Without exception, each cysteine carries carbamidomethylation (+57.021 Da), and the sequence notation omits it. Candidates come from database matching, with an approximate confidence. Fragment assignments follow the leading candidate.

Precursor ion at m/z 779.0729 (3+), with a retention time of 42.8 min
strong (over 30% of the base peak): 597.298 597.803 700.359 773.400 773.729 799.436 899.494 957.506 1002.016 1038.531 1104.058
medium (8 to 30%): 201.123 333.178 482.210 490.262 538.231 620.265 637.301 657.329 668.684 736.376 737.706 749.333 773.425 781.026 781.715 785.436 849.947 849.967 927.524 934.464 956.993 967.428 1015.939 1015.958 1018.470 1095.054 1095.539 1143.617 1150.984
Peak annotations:
333.178: y3
927.524: y8
785.436: y14²⁺
849.947: y15²⁺
899.494: y16²⁺
956.993: y17²⁺
1038.531: y18²⁺
1104.058: y19²⁺
736.376: y19³⁺
538.231: b4
637.301: b5
597.298: b10²⁺
1002.016: b17²⁺
1095.054: b19²⁺
1095.539: y19-NH3²⁺
620.265: b5-NH3
773.400: parent-NH3³⁺
597.803: b10²⁺ 13C
773.729: parent-NH3³⁺ 13C
Rank 1: KMYDVEAEKVNTLIRPDGEK
Estimated confidence: 95%
Modified residues: none
Precursor error: +3.4 ppm
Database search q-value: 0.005
Neutral mass: 2334.197 Da

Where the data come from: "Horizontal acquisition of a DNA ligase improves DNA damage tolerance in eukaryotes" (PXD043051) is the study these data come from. Organism(s): Adineta vaga. The sample: material: whole animal soluble protein extract. Digestion protease: trypsin. Mass spectrometer used: timsTOF Pro.